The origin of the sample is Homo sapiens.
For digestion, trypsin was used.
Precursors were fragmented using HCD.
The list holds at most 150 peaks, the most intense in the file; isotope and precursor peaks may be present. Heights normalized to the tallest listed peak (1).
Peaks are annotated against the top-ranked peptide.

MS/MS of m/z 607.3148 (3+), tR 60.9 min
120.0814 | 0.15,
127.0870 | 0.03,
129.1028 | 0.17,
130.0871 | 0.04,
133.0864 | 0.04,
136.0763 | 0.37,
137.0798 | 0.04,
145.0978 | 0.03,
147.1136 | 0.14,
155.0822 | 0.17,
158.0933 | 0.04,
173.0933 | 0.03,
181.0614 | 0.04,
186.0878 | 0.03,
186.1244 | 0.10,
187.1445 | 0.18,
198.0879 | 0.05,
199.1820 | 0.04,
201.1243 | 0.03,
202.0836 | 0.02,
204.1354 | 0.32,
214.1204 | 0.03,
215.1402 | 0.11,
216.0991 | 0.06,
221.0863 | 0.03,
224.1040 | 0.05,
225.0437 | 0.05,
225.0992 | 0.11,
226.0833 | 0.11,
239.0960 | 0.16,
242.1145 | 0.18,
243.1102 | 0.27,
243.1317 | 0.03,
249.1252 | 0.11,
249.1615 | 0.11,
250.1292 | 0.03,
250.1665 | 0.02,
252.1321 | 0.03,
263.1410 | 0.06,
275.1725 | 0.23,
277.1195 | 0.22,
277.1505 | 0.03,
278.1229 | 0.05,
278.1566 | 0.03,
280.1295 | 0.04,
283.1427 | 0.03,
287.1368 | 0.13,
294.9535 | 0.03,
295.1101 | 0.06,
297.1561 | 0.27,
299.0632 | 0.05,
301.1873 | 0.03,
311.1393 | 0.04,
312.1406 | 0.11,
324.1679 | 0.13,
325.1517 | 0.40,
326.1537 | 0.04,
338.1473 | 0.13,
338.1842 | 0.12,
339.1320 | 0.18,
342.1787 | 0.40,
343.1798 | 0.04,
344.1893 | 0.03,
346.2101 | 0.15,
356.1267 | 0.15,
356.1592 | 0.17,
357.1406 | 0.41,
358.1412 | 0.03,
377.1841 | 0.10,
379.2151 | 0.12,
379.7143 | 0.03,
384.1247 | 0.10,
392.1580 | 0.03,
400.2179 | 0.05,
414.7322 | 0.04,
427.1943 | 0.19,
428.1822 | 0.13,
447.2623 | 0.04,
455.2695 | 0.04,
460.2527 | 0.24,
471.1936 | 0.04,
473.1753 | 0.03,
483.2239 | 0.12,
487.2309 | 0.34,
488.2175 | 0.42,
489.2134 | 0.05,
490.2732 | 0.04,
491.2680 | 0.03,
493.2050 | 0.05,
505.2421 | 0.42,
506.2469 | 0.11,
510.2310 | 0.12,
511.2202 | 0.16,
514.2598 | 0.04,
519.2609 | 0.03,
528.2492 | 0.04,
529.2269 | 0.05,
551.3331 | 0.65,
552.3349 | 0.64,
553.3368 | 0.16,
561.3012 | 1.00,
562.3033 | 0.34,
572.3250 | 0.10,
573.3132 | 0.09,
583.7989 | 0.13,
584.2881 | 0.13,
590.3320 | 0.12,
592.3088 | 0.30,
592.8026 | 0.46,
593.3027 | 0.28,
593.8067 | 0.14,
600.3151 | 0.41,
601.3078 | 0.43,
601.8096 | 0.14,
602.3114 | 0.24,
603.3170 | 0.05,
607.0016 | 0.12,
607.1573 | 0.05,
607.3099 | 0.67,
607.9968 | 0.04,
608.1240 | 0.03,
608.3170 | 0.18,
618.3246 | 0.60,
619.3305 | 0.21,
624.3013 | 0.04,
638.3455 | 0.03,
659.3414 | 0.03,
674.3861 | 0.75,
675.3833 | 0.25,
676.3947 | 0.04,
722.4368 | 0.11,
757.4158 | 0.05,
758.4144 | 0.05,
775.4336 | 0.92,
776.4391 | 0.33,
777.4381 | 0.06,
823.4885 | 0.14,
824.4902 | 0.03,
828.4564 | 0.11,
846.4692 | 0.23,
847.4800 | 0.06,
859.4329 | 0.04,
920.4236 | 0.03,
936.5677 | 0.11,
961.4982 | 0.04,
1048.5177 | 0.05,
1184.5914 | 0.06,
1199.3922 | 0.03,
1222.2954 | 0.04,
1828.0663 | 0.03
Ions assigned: [(147.1136, "y1 +K"), (204.1354, "y2 +G"), (275.1725, "y3 +A"), (346.2101, "y4 +A"), (460.2527, "y5 +N"), (561.3012, "y6 +T"), (674.3861, "y7 +L"), (775.4336, "y8 +T"), (846.4692, "y9 +A"), (961.4982, "y10 +N[+0.9840]"), (243.1102, "b2 +QN"), (342.1787, "b3 +V"), (505.2421, "b4 +Y"), (618.3246, "b5 +I"), (859.4329, "b8 +PGS"), (129.1028, "y1-H2O"), (130.0871, "y1-NH3"), (186.1244, "y2-H2O"), (757.4158, "y8-H2O"), (379.2151, "y8-H2O++"), (828.4564, "y9-H2O"), (414.7322, "y9-H2O++"), (1184.5914, "y13-H2O"), (592.8026, "y13-H2O++"), (225.0992, "b2-H2O"), (226.0833, "b2-NH3"), (324.1679, "b3-H2O"), (325.1517, "b3-NH3"), (487.2309, "b4-H2O"), (488.2175, "b4-NH3"), (600.3151, "b5-H2O"), (590.3320, "a5"), (601.3078, "precursor-H2O+++"), (607.3099, "precursor+++"), (127.0870, "internal PG-CO"), (145.0978, "internal AT-CO"), (155.0822, "internal PG"), (158.0933, "internal NA-CO"), (173.0933, "internal AT"), (186.0878, "internal NA"), (187.1445, "internal TL-CO"), (198.0879, "internal TN-H2O"), (214.1204, "internal NV"), (215.1402, "internal TL"), (216.0991, "internal TN"), (224.1040, "internal PGS-H2O"), (242.1145, "internal PGS"), (263.1410, "internal VY"), (287.1368, "internal TNA"), (357.1406, "internal PGSN[+0.9840]"), (377.1841, "internal NVY"), (400.2179, "internal LTNA"), (428.1822, "internal PGSN[+0.9840]A"), (529.2269, "internal PGSN[+0.9840]AT"), (136.0763, "imm. Y"), (137.0798, "imm. Y 13C"), (326.1537, "b3-NH3 13C"), (343.1798, "b3 13C"), (358.1412, "internal PGSN[+0.9840] 13C"), (379.7143, "y8-H2O++ 13C"), (506.2469, "b4 13C"), (562.3033, "y6 13C"), (593.3027, "y13-H2O++ 13C"), (593.8067, "y13-H2O++ 13C2"), (619.3305, "b5 13C"), (675.3833, "y7 13C"), (758.4144, "y8-H2O 13C"), (776.4391, "y8 13C"), (777.4381, "y8 13C2"), (847.4800, "y9 13C")]
Suggested sequence: QNVYIPGSN[+0.9840]ATLTNAAGK, probability 98%
Chemical formula: C78H126N22O28
Monoisotopic mass: 1818.9112 Da
Intensity explained: 65%
Precursor neutral mass: 1818.923 Da
Residues the ladder does not order: Q1-N2, P6-S8